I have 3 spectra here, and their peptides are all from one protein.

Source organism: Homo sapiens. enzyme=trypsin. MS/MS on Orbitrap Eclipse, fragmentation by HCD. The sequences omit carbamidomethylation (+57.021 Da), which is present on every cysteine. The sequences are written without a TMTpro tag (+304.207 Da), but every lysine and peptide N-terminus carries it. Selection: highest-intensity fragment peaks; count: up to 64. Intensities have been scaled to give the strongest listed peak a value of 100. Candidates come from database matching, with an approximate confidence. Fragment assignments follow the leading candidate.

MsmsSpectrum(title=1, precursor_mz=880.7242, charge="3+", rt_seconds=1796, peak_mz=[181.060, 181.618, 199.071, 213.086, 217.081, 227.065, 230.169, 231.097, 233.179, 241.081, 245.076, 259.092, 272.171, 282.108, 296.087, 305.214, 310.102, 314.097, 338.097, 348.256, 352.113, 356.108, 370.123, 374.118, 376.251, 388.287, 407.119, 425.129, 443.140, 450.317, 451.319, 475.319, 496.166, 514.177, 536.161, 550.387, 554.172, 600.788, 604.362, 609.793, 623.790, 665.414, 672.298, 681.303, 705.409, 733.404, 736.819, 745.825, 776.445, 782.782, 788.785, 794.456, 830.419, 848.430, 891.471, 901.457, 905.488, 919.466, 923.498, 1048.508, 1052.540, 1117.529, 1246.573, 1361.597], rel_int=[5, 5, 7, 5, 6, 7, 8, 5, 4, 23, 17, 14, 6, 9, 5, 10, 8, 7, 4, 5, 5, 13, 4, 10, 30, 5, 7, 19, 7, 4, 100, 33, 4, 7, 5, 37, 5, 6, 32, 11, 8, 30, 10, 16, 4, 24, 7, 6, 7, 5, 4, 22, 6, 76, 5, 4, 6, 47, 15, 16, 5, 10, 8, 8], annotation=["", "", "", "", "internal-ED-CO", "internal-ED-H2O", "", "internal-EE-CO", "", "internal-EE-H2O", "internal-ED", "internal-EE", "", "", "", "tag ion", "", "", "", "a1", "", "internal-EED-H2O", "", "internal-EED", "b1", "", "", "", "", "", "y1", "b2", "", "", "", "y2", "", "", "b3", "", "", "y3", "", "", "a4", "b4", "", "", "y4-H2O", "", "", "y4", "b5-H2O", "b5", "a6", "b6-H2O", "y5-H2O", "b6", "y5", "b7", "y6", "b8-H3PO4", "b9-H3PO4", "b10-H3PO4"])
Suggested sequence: AVEEDAES(ph)EDEEEEDVK, high

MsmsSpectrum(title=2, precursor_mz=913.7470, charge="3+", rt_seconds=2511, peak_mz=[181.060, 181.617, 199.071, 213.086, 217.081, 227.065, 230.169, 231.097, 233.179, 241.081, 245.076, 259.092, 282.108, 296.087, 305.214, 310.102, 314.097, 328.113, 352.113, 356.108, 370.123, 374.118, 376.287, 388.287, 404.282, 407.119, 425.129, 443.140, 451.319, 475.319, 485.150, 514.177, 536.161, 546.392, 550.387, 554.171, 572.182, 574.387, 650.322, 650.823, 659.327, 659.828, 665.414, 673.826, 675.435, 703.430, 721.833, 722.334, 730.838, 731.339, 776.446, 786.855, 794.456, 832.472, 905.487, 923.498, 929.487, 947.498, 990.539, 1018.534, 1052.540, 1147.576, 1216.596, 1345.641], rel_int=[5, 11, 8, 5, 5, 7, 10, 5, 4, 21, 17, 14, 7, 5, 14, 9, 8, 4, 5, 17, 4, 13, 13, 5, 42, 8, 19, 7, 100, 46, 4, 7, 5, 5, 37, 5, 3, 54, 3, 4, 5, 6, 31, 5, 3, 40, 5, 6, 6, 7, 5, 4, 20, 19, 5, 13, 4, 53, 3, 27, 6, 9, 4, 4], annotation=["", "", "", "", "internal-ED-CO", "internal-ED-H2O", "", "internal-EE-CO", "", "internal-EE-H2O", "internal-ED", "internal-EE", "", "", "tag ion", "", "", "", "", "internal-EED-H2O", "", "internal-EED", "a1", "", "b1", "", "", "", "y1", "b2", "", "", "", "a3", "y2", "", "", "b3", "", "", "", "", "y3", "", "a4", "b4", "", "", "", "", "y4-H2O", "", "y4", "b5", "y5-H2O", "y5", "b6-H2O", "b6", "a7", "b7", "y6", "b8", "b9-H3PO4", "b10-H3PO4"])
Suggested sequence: VAVEEDAES(ph)EDEEEEDVK, high

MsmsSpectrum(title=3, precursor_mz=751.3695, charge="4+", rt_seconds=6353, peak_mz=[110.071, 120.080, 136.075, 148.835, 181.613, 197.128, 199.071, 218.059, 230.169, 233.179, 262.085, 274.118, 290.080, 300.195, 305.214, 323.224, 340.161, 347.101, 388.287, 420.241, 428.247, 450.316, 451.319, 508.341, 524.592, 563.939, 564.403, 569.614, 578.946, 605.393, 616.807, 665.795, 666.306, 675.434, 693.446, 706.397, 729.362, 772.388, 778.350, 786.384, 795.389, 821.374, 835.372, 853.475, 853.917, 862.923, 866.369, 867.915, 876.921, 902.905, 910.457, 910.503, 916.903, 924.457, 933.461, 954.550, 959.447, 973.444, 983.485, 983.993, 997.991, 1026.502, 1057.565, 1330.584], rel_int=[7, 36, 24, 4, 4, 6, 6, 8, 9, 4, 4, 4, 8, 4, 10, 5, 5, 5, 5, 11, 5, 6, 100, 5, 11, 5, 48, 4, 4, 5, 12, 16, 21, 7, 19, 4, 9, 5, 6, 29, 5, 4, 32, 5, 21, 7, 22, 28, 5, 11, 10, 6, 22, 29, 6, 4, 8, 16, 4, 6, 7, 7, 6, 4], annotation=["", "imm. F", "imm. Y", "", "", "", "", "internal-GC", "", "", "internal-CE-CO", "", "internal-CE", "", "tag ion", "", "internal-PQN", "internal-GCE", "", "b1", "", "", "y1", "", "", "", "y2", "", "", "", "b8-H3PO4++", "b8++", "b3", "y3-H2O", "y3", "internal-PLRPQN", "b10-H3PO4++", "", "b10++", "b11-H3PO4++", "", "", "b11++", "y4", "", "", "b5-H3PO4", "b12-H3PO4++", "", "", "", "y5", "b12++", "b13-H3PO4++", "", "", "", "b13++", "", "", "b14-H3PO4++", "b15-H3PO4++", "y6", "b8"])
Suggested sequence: DMDMS(ph)PLRPQNYLFGCELK, high

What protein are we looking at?
Nucleophosmin (NPM1, P06748).

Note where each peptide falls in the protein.
DMDMSPLRPQNYLFGCELK (6-24), VAVEEDAESEDEEEEDVK (117-134), AVEEDAESEDEEEEDVK (118-134).

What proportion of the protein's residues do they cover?
The protein has 294 residues and they cover 37 of them (13%).